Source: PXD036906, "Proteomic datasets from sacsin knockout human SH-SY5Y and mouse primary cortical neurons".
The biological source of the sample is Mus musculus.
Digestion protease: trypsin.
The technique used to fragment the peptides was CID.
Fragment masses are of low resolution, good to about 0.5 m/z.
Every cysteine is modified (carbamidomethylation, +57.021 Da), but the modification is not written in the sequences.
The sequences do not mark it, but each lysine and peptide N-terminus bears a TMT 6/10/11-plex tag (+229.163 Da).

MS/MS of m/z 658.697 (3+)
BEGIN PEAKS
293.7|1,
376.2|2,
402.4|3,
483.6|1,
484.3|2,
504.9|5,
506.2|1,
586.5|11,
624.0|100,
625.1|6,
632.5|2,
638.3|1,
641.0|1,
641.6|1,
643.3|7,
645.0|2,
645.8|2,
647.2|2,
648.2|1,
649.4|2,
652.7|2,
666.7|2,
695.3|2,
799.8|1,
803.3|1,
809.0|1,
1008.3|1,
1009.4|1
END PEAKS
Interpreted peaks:
mz,ion
643.3,y4
402.4,y5²⁺ +C
504.9,b8²⁺
695.3,b11²⁺ +YCG
586.5,b9²⁺ or y3
First choice: YLSATSGVYCGPLK (confidence 0.90)
Modifications: only the fixed ones
Elemental formula: C84[13C]8H146N18[15N]2O25S
Intensity explained: 17%
Bonds covered: 4 of 13
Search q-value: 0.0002
Taxon: Mus musculus